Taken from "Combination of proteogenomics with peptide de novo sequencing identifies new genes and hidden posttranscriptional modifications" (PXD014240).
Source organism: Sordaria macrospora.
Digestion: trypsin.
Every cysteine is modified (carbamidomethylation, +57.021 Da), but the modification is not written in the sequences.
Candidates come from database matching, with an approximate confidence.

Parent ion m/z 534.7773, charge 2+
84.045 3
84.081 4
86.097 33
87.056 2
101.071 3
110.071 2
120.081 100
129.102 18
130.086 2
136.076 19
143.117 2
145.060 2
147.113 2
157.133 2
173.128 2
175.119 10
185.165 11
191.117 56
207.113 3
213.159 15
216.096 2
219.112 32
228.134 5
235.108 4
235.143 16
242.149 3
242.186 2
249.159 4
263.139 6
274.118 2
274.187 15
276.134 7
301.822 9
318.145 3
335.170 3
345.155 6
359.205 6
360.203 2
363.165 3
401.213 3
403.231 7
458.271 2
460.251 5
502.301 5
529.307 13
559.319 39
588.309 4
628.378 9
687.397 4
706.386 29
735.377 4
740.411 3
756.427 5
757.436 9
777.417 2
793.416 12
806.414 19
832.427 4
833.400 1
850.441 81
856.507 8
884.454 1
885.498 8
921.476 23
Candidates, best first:
1. FAGSFGVEVR 0.99
PTMs: none
Theoretical neutral mass: 1067.5400 Da
Precursor error: +0.0 ppm
Explained intensity: 62%
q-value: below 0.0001
From protein: S-adenosylmethionine-dependent methyltransferase-like protein (SMACR_01917, A0A8S8ZDW9)
Position in protein: 437-446
Taxon: Sordaria macrospora
Measured neutral mass: 1067.540 Da
Marked peaks:
175.119 y1
274.187 y2
403.231 y3
502.301 y4
559.319 y5
706.386 y6
793.416 y7
850.441 y8
921.476 y9
219.112 b2
276.134 b3
363.165 b4
832.427 y8-H2O
345.155 b4-H2O
191.117 a2
335.170 a4
145.060 internal-GS
207.113 internal-SF-CO
216.096 internal-AGS
235.108 internal-SF
84.045 Imm-E-H2O
120.081 Imm-F